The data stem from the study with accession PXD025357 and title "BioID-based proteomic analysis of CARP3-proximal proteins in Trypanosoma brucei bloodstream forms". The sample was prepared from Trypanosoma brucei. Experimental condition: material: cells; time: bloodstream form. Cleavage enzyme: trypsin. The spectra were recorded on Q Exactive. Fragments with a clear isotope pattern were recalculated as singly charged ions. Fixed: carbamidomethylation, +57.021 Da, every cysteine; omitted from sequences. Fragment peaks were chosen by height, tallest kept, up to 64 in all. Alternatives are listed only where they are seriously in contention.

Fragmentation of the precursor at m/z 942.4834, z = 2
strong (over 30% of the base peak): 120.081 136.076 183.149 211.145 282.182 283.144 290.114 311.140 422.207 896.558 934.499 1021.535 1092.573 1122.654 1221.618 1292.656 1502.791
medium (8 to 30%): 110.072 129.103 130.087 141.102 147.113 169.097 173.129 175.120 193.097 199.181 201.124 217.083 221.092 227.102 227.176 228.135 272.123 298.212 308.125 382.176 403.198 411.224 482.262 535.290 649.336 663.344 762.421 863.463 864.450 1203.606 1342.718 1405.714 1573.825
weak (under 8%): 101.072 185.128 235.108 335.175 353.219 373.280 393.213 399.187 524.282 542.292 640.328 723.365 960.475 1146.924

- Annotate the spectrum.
  y15+ 1502.79 | y10+ 1021.54 | y13+ 1292.66 | y11+ 1092.57 | a2+ 283.14 | internal PL-CO 183.15 | y12+ 1221.62 | b2+ 311.14 | internal APL 282.18 | internal PL 211.15 | y9+ 934.50 | Y immonium 136.08 | F immonium 120.08 | y4+ 422.21 | y6+ 649.34 | internal PLAE 411.22 | y8+ 863.46 | y1-H2O+ 129.10 | internal PLAEA 482.26 | y1+ 147.11 | b3+ 382.18 | internal IS-CO 173.13 | y7+ 762.42 | y14+ 1405.71 | y5+ 535.29 | internal IS 201.12 | internal AP 169.10 | b6+ 663.34 | internal AP-CO 141.10 | y1-NH3+ 130.09 | internal IN 228.14 | y16+ 1573.83 | internal AEA 272.12 | y12-H2O+ 1203.61 | y3+ 335.18 | internal APLA 353.22 | internal LA 185.13 | internal YA 235.11

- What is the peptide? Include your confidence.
  FYAPLAEASATINISGMK, 99%

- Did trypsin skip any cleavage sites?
  None present.

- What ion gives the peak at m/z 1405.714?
  What appears at m/z 1405.714 is y14+, namely the last 14 residues (LAEASATINISGMK), charge 1+.

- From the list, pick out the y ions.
  y1, y3, y4, y5, y6, y7, y8, y9, y10, y11, y12, y13, y14, y15 and y16.

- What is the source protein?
  Phosphatase-like protein, putative (TB927.1.3200, Q4GYQ3), residues 70 to 87.